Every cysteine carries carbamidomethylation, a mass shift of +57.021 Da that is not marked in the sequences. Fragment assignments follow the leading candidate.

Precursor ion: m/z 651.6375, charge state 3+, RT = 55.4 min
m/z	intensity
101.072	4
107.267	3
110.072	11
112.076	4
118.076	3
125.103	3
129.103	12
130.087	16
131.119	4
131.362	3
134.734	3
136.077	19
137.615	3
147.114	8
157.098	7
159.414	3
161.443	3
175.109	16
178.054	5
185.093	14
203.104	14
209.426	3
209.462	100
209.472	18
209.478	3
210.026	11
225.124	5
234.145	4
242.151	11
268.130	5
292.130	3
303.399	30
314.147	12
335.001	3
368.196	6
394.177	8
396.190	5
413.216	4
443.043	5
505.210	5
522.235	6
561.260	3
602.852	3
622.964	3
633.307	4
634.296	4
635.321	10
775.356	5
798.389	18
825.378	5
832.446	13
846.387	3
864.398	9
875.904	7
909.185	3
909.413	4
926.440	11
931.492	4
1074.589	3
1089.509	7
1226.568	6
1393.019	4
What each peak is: 147.114 is y1, 234.145 is y2, 394.177 is y3, 522.235 is y4, 635.321 is y5, 798.389 is y6, 926.440 is y7, 1089.509 is y8, 1226.568 is y9, 825.378 is y13(2+), 875.904 is y14(2+), 203.104 is b2, 864.398 is b8, 129.103 is y1-H2O, 130.087 is y1-NH3, 505.210 is y4-NH3, 909.413 is y7-NH3, 185.093 is b2-H2O, 846.387 is b8-H2O, 175.109 is a2, 101.072 is Q immonium, 110.072 is H immonium, 136.077 is Y immonium
Top hit: TTTTHGQHYQYLQCSK, secure, 99%
Elemental formula: C83H125N25O28S
Matched intensity: 41%
Protein match: SD01848p (CPT2, Q8MQY1)
Taxon: Drosophila melanogaster

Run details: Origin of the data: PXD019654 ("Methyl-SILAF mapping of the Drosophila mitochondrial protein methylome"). The sample analysed here came from Drosophila melanogaster. enzyme=trypsin. Fragmentation used: HCD.